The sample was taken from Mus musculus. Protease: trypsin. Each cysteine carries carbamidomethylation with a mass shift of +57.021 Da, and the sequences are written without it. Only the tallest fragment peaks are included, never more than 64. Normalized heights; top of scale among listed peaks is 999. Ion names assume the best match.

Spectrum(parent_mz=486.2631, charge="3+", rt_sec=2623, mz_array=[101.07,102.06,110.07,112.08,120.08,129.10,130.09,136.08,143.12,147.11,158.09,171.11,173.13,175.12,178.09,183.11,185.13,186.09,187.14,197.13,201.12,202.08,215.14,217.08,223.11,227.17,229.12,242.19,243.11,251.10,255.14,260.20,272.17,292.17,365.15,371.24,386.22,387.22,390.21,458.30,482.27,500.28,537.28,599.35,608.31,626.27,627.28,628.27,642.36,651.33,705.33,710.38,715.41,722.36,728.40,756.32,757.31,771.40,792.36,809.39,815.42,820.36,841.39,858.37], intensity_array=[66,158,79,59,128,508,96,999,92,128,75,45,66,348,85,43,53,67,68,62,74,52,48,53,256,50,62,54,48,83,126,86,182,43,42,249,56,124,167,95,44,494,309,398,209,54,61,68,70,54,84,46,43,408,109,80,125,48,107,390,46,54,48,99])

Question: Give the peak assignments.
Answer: 500.28 y(4) | 599.35 y(5) | 175.12 y(1) | 371.24 y(3) | 272.17 y(2) | 102.06 imm(E) | 255.14 y(2)-NH3 | 728.40 y(6) | 158.09 y(1)-NH3 | 642.36 b(6) | 101.07 imm(Q) | 242.19 b(2) | 815.42 y(7) | 710.38 y(6)-H2O | 482.27 y(4)-H2O

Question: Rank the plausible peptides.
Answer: LKGTQNSEVEVPR
Reliability: 99%
Competing matches: -
Looks chimeric with: YSNAFTNR/2 at m/z 486.73, with 251.10 b(2) | 365.15 b(3) | 390.21 y(3) | 537.28 y(4) | 608.31 y(5) | 722.36 y(6) | 809.39 y(7)